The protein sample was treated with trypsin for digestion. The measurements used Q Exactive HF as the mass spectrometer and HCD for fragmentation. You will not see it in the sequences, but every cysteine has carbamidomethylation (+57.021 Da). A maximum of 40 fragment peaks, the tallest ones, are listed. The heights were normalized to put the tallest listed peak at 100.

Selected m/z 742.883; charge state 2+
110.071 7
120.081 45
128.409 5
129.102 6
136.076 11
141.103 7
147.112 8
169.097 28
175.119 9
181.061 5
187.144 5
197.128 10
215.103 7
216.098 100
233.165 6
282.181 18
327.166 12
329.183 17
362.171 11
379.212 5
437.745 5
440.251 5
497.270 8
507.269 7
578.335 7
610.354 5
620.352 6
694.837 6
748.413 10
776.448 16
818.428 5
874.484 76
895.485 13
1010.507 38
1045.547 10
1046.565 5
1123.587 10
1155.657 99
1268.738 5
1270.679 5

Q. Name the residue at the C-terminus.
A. Arginine [R].

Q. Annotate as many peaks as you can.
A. 175.119 [y1 +R], 379.212 [y3 +GF], 507.269 [y4 +Q], 620.352 [y5 +I], 748.413 [y6 +Q], 895.485 [y7 +F], 1010.507 [y8 +D], 1123.587 [y9 +I], 215.103 [b2 +VN[Deamidated]], 362.171 [b3 +F], 120.081 [immonium F]

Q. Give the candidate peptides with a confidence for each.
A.
- VN[Deamidated]FIDFQIQGFR [98%]

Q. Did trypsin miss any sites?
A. Zero missed sites.

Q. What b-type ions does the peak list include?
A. b2 and b3.

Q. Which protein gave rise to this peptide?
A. ATPase H+ transporting accessory protein 1b (atp6ap1b, A0A8D3BA51), residues 413 to 424 (shared; other genes: 1).

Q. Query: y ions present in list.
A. y1, y3, y4, y5, y6, y7, y8 and y9.